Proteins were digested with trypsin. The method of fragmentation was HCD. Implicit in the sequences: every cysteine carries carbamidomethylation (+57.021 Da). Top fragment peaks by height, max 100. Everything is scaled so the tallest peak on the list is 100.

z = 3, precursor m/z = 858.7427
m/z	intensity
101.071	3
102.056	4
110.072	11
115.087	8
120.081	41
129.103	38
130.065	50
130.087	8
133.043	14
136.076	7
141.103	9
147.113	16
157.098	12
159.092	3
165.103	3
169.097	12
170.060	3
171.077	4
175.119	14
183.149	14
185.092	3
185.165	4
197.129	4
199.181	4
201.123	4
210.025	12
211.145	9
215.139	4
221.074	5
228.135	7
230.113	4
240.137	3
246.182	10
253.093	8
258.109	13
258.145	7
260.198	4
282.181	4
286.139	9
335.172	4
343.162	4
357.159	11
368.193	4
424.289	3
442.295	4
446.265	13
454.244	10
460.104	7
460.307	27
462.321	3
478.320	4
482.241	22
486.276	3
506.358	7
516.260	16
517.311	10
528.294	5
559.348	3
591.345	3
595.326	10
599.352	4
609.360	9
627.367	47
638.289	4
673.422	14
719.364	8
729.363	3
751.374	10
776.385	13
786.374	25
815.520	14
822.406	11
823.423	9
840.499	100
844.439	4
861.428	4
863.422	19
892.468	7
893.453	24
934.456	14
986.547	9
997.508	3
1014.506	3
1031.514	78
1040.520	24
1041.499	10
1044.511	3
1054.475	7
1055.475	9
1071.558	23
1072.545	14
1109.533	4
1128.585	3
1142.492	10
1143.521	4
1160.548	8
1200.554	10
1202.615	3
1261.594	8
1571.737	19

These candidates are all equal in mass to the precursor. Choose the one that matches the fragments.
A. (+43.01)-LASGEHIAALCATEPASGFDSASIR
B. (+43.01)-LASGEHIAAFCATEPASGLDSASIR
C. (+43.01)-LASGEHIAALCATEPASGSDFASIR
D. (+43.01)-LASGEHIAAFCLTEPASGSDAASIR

D
Series b and y, matched ions: 9 for A, 11 for B, 9 for C and 19 for D.

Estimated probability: 0.90
Fragment assignments:
* 1031.51 = y11
* 120.08 = imm(F)
* 129.10 = a1
* 1040.52 = b10
* 893.45 = b9
* 863.42 = y9
* 516.26 = y11^2+
* 133.04 = imm(C(cam))
* 934.46 = y10
* 175.12 = y1
* 258.11 = internal-DAA
* 776.39 = y8
* 446.27 = y4
* 157.10 = b1
* 822.41 = b8
* 110.07 = imm(H)
* 517.31 = y5
* 1200.55 = b11
* 751.37 = b7
* 1261.59 = y13
* 719.36 = y7
* 1160.55 = y12
* 228.14 = b2
* 638.29 = b6
* 1143.52 = y12-NH3
* 102.06 = imm(E)
* 230.11 = internal-AAS